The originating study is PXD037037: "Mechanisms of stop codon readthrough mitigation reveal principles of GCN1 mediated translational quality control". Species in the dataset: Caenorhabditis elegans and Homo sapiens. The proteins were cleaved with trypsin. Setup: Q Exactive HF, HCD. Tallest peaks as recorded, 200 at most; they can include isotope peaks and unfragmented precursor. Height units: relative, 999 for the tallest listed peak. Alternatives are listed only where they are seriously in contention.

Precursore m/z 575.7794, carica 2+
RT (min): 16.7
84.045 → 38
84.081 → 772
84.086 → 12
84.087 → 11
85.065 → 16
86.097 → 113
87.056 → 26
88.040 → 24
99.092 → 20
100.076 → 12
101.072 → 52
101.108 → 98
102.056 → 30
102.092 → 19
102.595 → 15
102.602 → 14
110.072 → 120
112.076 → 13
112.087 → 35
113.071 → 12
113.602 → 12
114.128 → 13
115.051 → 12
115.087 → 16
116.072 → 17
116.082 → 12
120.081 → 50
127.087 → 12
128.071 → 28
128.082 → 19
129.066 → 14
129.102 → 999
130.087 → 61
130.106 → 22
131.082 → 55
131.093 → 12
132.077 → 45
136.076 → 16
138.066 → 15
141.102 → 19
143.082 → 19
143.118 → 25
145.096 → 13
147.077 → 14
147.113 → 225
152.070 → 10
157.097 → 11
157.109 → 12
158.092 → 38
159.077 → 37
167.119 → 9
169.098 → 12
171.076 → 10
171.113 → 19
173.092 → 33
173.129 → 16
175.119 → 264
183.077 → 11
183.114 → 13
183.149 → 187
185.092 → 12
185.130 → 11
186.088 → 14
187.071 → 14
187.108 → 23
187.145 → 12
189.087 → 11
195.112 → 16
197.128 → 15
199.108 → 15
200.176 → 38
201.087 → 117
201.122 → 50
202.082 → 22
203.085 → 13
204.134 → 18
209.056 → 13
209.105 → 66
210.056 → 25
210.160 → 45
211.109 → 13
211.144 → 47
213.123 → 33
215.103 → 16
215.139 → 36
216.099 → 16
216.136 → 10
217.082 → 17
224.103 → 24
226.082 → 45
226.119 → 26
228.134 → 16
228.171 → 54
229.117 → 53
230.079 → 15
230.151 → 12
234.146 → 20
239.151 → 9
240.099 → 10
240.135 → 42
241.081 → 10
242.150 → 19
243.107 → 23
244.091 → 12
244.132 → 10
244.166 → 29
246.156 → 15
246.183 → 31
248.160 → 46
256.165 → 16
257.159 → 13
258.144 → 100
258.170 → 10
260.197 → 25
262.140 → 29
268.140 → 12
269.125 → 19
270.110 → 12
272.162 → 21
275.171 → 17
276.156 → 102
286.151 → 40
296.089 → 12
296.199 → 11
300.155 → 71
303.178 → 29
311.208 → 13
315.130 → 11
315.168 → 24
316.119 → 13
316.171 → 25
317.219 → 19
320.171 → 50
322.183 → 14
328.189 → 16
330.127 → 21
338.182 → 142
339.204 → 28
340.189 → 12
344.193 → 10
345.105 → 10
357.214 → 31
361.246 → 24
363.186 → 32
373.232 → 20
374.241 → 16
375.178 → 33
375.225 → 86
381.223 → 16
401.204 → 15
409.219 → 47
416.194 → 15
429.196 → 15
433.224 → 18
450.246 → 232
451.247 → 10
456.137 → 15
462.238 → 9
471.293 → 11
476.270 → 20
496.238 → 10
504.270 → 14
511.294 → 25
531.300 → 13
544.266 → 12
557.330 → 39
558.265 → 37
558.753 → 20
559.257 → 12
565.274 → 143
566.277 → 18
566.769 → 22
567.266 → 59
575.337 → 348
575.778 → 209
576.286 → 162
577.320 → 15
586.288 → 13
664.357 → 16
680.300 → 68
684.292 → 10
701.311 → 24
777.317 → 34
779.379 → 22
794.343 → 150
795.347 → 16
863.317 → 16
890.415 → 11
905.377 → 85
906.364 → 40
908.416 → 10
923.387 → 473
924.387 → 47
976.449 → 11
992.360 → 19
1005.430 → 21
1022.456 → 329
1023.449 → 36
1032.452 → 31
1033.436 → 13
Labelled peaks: y1 +R at 175.119 | y2 +Q at 303.178 | y3 +F at 450.246 | y4 +D at 565.274 | y5 +D at 680.300 | y6 +N at 794.343 | y7 +E at 923.387 | y8 +V at 1022.456 | b2 +KV at 228.171 | b3 +E at 357.214 | b5 +ND at 586.288 | b6 +D at 701.311 | y1-H2O at 157.109 | y1-NH3 at 158.092 | y2-NH3 at 286.151 | y3-NH3 at 433.224 | y6-NH3 at 777.317 | y7-H2O at 905.377 | y7-NH3 at 906.364 | y8-NH3 at 1005.430 | b2-H2O at 210.160 | b2-NH3 at 211.144 | b3-H2O at 339.204 | b3-NH3 at 340.189 | a1 at 101.108 | a2 at 200.176 | parent-H2O 2+ at 566.769 | parent-NH3 2+ at 567.266 | parent 2+ at 575.778 | int(NDD) at 345.105 | imm(E-H2O) at 84.045 | imm(K-NH3) at 84.081 | imm(N) at 87.056 | imm(D) at 88.040 | imm(Q) at 101.072 | imm(E) at 102.056 | imm(R-NH3) at 112.087 | imm(F) at 120.081 | y3 isotope at 451.247 | y4 isotope at 566.277 | y6 isotope at 795.347 | y7 isotope at 924.387
Suggested sequence: KVENDDFQR (0.99)
Mods: none | Formula: C48H75N15O18 | Theoretical neutral mass: 1149.5415 Da | Precursor error: +2.4 ppm | Explained intensity: 40% | Source protein: Probable rRNA-processing protein EBP2 homolog (C18A3.3, Q09958) | Residues: 121-129 | Species: Caenorhabditis elegans